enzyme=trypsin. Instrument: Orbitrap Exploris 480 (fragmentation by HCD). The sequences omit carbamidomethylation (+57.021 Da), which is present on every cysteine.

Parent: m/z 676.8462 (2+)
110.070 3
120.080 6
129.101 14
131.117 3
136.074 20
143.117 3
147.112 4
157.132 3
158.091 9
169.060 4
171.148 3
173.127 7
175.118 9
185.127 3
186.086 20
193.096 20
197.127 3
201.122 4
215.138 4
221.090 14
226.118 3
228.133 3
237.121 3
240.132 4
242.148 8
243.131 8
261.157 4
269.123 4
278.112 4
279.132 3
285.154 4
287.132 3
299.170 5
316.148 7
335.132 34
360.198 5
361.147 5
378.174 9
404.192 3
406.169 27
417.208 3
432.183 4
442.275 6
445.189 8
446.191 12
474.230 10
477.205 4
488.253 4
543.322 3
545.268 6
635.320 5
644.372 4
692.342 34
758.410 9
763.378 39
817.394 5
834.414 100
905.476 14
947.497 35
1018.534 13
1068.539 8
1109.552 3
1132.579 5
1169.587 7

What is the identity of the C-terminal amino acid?
R = arginine.

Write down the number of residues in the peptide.
Length: 13 residues.

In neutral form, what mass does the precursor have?
1351.678 Da = 2 × (m/z − 1.00728).

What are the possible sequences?
GYNAIAAGFQGQR (highly likely)

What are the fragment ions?
834.414 → y8
763.378 → y7
947.497 → y9
692.342 → y6
335.132 → b3
406.169 → b4
193.096 → a2
136.074 → Imm-Y
186.086 → internal-NA
221.090 → b2
1018.534 → y10
175.118 → y1
378.174 → a4
158.091 → y1-17
120.080 → Imm-F
299.170 → internal-NAI
360.198 → y3
635.320 → y5
1132.579 → y11
817.394 → y8-17
488.253 → y4
278.112 → internal-YN
185.127 → internal-AI
404.192 → internal-AGFQ
157.132 → internal-AI-28

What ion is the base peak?
The signal at m/z 834.414 corresponds to y8, namely the last 8 residues (AAGFQGQR), charge 1+.

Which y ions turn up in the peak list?
y1, y3, y4, y5, y6, y7, y8, y9, y10 and y11.

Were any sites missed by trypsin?
None.

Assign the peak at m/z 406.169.
You are looking at b4 at m/z 406.169, which corresponds to the first 4 residues (GYNA), charge 1+.